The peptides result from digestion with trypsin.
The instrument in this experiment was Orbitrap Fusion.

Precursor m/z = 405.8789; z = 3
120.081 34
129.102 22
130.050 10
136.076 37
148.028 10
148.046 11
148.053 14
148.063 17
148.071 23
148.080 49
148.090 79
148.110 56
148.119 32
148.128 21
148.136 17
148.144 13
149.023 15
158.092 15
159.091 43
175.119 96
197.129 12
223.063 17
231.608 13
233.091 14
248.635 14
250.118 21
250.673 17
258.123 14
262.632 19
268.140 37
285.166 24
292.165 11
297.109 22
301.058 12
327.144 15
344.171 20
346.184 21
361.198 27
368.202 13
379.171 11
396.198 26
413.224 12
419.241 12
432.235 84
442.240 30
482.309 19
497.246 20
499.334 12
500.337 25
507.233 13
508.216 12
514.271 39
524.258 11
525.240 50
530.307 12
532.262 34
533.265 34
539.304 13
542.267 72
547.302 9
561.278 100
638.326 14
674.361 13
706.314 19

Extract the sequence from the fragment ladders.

The precursor ion (m/z 405.8789, charge 3+) has a neutral mass of 1214.615 Da.

The y series is read from the C-terminus and starts from water plus a proton (19.018):
y1 175.119: +156.101 = R
y2 361.198: +186.079 = W
y3 432.235: +71.037 = A
y4 561.278: +129.043 = E
y5 674.361: +113.083 = L/I
Spacing between the final y ion and MH+: 541.26 = an unresolved gap

Stepping through the b ions from the N-terminus, beginning from a proton (1.007):
b2 285.166: +284.159 = a mass that would fit Q + R
b3 413.224: +128.058 = Q
b4 542.267: +129.043 = E

Result: <gap 284.159>QELEAWR, incomplete where a mass is shown. I and L are not distinguished.

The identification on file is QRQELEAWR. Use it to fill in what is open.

284.159 Da is QR, whose residues add up to 284.160.
Peptide mass: 1214.616 Da (calculated).

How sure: almost certain, 99%
Labelled peaks: y1-NH3+ (158.092) | immonium W (159.091) | y1+ (175.119) | AW internal (258.123) | b4-H2O++ (262.632) | b2-NH3+ (268.140) | b2+ (285.166) | y2-NH3+ (344.171) | y2+ (361.198) | b3-NH3+ (396.198) | b3+ (413.224) | y3+ (432.235) | a4+ (514.271) | b4-H2O+ (524.258) | b4-NH3+ (525.240) | b4+ (542.267) | y4+ (561.278) | b5-NH3+ (638.326) | y5+ (674.361)